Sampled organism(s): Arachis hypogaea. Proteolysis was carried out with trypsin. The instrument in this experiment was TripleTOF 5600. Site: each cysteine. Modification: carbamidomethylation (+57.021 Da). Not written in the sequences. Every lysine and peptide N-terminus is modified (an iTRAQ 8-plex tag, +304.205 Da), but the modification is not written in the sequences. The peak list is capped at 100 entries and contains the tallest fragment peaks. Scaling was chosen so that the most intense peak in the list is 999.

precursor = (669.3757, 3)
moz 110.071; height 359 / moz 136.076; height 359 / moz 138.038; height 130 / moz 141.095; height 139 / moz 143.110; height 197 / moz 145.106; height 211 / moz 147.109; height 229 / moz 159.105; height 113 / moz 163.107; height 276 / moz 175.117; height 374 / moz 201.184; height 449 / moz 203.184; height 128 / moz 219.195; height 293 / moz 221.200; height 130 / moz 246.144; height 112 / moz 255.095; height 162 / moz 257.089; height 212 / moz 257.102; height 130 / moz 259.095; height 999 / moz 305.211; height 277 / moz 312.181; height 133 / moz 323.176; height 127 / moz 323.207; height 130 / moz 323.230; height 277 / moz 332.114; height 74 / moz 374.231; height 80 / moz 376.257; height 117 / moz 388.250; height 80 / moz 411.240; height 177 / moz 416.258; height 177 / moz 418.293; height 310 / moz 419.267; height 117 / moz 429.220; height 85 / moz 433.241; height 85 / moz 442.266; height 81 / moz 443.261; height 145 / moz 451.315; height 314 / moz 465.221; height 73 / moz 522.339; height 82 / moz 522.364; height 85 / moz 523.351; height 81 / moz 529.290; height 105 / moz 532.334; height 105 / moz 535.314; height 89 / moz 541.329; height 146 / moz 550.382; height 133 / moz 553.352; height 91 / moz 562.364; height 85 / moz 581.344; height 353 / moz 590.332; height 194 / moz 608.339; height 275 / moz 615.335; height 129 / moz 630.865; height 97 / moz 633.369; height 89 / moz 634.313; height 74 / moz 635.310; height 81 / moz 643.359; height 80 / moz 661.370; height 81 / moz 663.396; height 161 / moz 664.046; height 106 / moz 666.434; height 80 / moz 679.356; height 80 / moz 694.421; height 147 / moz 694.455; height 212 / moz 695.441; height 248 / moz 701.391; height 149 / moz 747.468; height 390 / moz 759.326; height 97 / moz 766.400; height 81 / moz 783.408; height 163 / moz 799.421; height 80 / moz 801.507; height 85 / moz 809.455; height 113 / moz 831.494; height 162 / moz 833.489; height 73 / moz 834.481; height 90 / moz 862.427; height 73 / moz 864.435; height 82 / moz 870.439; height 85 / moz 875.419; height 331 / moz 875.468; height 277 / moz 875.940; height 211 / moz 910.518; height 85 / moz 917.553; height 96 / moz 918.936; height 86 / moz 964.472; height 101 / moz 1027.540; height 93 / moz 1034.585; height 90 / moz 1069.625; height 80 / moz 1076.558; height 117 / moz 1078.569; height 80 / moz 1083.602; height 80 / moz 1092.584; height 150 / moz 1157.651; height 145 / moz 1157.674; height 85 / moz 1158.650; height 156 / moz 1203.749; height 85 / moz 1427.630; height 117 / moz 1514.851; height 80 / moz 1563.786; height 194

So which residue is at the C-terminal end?
Lysine, symbol K.

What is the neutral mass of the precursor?
From (m/z − 1.00728) × 3 we get 2005.105 Da.

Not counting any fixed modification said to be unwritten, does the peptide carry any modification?
No, none.

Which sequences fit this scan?
LYLHVGGNTPQAK (0.98)

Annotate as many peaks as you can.
110.071 = imm(H); 136.076 = imm(Y); 305.211 = whole tag; 374.231 = y4++; 416.258 = b4++; 418.293 = b1+; 451.315 = y1+; 522.364 = y2+; 553.352 = a2+; 663.396 = parent-H2O+++; 666.434 = a3+; 694.455 = b3+; 747.468 = y4+; 831.494 = b4+; 1157.651 = y9-H2O+; 1158.650 = b8+

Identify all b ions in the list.
b1, b3, b4 and b8.

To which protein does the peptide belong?
Uncharacterized protein (Ahy_A08g037904, A0A445BSA2), residues 70 to 82; the same sequence is also encoded elsewhere (other genes: 1).

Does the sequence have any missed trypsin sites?
No missed cleavages.

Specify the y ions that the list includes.
y1, y2 and y4.